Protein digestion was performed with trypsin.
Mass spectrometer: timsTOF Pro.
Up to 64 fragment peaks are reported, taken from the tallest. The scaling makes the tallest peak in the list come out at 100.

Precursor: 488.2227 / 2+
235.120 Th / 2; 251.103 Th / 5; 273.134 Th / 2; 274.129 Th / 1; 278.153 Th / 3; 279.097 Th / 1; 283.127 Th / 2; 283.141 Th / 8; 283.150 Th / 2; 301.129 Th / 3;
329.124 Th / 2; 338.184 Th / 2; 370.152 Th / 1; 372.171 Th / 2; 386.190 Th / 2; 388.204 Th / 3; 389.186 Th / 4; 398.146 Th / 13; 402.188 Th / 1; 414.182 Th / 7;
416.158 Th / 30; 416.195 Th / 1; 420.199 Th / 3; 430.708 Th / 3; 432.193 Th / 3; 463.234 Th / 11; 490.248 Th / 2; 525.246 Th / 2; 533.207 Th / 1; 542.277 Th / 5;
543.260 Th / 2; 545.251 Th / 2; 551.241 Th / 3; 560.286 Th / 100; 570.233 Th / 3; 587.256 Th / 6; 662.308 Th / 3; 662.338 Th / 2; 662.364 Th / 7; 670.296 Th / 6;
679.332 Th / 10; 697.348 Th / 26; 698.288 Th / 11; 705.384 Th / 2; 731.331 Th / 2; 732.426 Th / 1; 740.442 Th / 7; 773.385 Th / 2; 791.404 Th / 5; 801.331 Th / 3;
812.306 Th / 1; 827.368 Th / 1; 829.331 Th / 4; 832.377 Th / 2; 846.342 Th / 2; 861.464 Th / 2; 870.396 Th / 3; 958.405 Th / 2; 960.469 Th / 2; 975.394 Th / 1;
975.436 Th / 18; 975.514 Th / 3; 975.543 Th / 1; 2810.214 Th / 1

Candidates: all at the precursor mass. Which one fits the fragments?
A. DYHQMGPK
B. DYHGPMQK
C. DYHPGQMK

C, that is, DYHPGQMK. For the b and y ions, the match counts are 6 for A, 7 for B and 10 for C.

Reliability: confident, 99%
Peaks accounted for:
| m/z | ion |
|---|---|
| 278.15 | y2 |
| 463.23 | y4 |
| 560.29 | y5 |
| 697.35 | y6 |
| 430.71 | y7++ |
| 279.10 | b2 |
| 416.16 | b3 |
| 570.23 | b5 |
| 698.29 | b6 |
| 829.33 | b7 |
| 388.20 | y3-H2O |
| 389.19 | y3-NH3 |
| 543.26 | y5-NH3 |
| 398.15 | b3-H2O |
| 812.31 | b7-NH3 |
| 251.10 | a2 |
| 670.30 | a6 |
| 801.33 | a7 |
| 975.44 | precursor |
| 235.12 | int(HP) |
| 273.13 | int(YH-CO) |
| 283.14 | int(PGQ) |
| 301.13 | int(YH) |
| 414.18 | int(PGQM) |
| 420.20 | int(HPGQ) |